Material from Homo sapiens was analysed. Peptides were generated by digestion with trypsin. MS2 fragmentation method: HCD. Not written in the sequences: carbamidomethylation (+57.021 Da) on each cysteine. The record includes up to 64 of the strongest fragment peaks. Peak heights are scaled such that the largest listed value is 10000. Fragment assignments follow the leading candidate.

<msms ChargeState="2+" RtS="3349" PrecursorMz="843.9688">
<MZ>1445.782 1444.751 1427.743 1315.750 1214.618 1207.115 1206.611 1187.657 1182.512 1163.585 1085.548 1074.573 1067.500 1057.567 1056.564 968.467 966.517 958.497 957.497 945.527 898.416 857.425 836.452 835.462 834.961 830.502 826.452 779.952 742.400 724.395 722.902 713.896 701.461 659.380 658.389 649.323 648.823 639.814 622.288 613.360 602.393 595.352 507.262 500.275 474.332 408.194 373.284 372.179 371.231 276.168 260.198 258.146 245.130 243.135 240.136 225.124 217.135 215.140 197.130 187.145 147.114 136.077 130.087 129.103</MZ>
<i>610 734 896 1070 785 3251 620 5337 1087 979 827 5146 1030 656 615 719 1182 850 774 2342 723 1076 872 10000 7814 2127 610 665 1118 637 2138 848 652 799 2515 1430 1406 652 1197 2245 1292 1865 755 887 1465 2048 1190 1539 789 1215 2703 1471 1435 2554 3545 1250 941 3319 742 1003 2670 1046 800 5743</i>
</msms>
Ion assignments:
y1 +K	147.114
y2 +L	260.198
y3 +L	373.284
y4 +T	474.332
y5 +Q	602.393
y6 +V	701.461
y7 +E	830.502
y8 +D	945.527
y9 +E	1074.573
y10 +L	1187.657
y11 +K	1315.750
y12++ +E	722.902
b2 +EL	243.135
b3 +E	372.179
b4 +K	500.275
b5 +L	613.360
b6 +E	742.400
b7 +D	857.425
b9 +EV	1085.548
b12 +QTL	1427.743
y1-H2O	129.103
y1-NH3	130.087
y9-H2O	1056.564
y12-H2O++	713.896
b2-H2O	225.124
b5-H2O	595.352
b6-H2O	724.395
b8-H2O	968.467
b11-H2O++	648.823
a2	215.140
p-H2O++	834.961
p-NH3++	835.462
int. EK-H2O	240.136
int. EK	258.146
int. LEK	371.231
b11-H2O++ M+1	649.323
y9-H2O M+1	1057.567
Putative IDs: {"ELEKLEDEVQTLLK": "very strong"}
Elemental formula: C74H127N17O27; Precursor mass error: +8.5 ppm; Share of listed intensity explained: 74%; Protein: HAUS augmin-like complex subunit 3 (HAUS3, Q68CZ6); Position in protein: 98-111; Species: Homo sapiens; Observed mass: 1685.923 Da; Order taken from the database: E1-L2